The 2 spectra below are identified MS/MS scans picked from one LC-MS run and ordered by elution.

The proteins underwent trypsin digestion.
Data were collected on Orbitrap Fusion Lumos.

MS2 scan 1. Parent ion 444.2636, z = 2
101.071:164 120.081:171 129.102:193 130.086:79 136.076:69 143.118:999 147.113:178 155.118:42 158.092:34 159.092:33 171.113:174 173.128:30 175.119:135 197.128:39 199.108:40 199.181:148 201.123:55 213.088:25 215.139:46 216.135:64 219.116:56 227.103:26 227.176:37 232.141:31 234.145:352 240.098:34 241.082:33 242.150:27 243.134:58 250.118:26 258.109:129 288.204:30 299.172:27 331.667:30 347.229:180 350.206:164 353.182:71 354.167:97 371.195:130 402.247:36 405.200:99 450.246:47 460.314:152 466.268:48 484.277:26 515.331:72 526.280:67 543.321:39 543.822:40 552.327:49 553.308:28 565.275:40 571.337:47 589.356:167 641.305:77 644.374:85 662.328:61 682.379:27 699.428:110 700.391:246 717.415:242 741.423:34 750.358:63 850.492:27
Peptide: GLQELLSK
Probability correct: 0.95
Mods: none
Peak identities:
101.071 164 imm Q
120.081 171 ?
129.102 193 y1-H2O+
130.086 79 y1-NH3+
136.076 69 ?
143.118 999 a2+
147.113 178 y1+
155.118 42 ?
158.092 34 ?
159.092 33 ?
171.113 174 b2+
173.128 30 LS-CO internal
175.119 135 ?
197.128 39 ?
199.108 40 ?
199.181 148 LL-CO internal
201.123 55 LS internal
213.088 25 ?
215.139 46 EL-CO internal
216.135 64 y2-H2O+
219.116 56 ?
227.103 26 ?
227.176 37 LL internal
232.141 31 ?
234.145 352 y2+
240.098 34 QE-H2O internal
241.082 33 ?
242.150 27 LQ internal
243.134 58 EL internal
250.118 26 ?
258.109 129 QE internal
288.204 30 ?
299.172 27 b3+
331.667 30 ?
347.229 180 y3+
350.206 164 y6-H2O++
353.182 71 LQE-H2O internal
354.167 97 ?
371.195 130 LQE internal
402.247 36 ?
405.200 99 ?
450.246 47 ?
460.314 152 y4+
466.268 48 ?
484.277 26 LQEL internal
515.331 72 ?
526.280 67 ?
543.321 39 ?
543.822 40 ?
552.327 49 ?
553.308 28 ?
565.275 40 ?
571.337 47 ?
589.356 167 y5+
641.305 77 ?
644.374 85 ?
662.328 61 ?
682.379 27 ?
699.428 110 ?
700.391 246 y6-NH3+
717.415 242 y6+
741.423 34 ?
750.358 63 ?
850.492 27 ?

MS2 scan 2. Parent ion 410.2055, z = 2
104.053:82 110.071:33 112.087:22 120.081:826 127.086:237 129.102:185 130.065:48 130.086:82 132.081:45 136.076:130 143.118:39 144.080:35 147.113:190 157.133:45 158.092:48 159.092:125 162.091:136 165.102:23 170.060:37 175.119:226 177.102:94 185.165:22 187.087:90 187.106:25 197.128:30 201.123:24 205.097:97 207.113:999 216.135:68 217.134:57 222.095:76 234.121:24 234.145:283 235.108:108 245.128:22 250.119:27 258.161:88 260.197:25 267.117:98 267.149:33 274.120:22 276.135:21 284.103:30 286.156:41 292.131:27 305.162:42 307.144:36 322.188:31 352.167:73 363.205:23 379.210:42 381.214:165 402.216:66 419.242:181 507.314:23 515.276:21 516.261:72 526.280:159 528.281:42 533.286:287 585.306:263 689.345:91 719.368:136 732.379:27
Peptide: SFGFFSK
Probability correct: 0.95
Mods: none
Peak identities:
104.053 82 ?
110.071 33 ?
112.087 22 ?
120.081 826 imm F
127.086 237 ?
129.102 185 y1-H2O+
130.065 48 ?
130.086 82 y1-NH3+
132.081 45 ?
136.076 130 ?
143.118 39 ?
144.080 35 ?
147.113 190 y1+
157.133 45 ?
158.092 48 ?
159.092 125 ?
162.091 136 ?
165.102 23 ?
170.060 37 ?
175.119 226 ?
177.102 94 FG-CO internal
185.165 22 ?
187.087 90 ?
187.106 25 ?
197.128 30 ?
201.123 24 ?
205.097 97 FG internal
207.113 999 a2+
216.135 68 y2-H2O+
217.134 57 ?
222.095 76 ?
234.121 24 ?
234.145 283 y2+
235.108 108 b2+
245.128 22 ?
250.119 27 ?
258.161 88 ?
260.197 25 ?
267.117 98 ?
267.149 33 ?
274.120 22 b3-H2O+
276.135 21 ?
284.103 30 ?
286.156 41 ?
292.131 27 b3+
305.162 42 ?
307.144 36 ?
322.188 31 ?
352.167 73 FGF internal
363.205 23 y3-H2O+
379.210 42 ?
381.214 165 y3+
402.216 66 ?
419.242 181 ?
507.314 23 ?
515.276 21 ?
516.261 72 ?
526.280 159 ?
528.281 42 y4+
533.286 287 ?
585.306 263 y5+
689.345 91 ?
719.368 136 ?
732.379 27 y6+